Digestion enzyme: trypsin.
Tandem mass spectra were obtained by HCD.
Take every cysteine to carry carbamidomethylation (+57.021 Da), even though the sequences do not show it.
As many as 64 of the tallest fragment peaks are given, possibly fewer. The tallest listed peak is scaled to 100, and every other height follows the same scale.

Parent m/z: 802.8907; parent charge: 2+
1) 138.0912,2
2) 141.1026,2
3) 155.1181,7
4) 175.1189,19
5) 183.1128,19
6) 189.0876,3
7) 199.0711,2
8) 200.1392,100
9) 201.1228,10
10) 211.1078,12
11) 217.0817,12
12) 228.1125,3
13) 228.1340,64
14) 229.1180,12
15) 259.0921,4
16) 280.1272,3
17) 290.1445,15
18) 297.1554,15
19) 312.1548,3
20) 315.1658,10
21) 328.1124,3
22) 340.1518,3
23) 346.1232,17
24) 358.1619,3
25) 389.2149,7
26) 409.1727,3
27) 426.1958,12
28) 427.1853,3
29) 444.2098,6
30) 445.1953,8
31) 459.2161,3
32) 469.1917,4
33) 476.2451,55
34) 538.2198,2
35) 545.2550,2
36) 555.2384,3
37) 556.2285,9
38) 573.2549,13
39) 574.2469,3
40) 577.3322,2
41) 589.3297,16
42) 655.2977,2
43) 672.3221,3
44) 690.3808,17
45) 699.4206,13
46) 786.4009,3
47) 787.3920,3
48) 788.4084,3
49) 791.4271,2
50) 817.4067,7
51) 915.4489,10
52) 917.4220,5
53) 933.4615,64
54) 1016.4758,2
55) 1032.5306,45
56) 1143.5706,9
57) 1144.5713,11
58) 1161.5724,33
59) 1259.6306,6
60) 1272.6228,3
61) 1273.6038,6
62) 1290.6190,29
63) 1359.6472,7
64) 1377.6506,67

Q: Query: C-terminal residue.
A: Arginine (R)

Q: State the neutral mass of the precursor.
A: With 1.00728 as the proton mass, (m/z − 1.00728) × 2 = 1603.767 Da.

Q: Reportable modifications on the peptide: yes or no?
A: Nope.

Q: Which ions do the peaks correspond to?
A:
175.1189  y1
290.1445  y2
389.2149  y3
476.2451  y4
589.3297  y5
690.3808  y6
933.4615  y8
1032.5306  y9
1161.5724  y10
1290.6190  y11
1377.6506  y12
228.1340  b2
315.1658  b3
444.2098  b4
573.2549  b5
672.3221  b6
459.2161  y4-NH3
786.4009  y7-H2O
787.3920  y7-NH3
915.4489  y8-H2O
1143.5706  y10-H2O
1273.6038  y11-NH3
1359.6472  y12-H2O
211.1078  b2-NH3
297.1554  b3-H2O
426.1958  b4-H2O
427.1853  b4-NH3
555.2384  b5-H2O
556.2285  b5-NH3
655.2977  b6-NH3
200.1392  a2
545.2550  a5
183.1128  int. LS-H2O
189.0876  int. SE-CO
199.0711  int. SE-H2O
201.1228  int. LS
217.0817  int. SE
229.1180  int. EV
259.0921  int. EE
328.1124  int. SEE-H2O
340.1518  int. EEV-H2O
346.1232  int. SEE
358.1619  int. EEV
445.1953  int. SEEV
1144.5713  y10-H2O M+1

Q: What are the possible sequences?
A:
* NLSEEVENTISVDR [99%]

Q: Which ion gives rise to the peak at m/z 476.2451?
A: That's y4 at m/z 476.2451, in other words the last 4 residues (SVDR), charge 1+.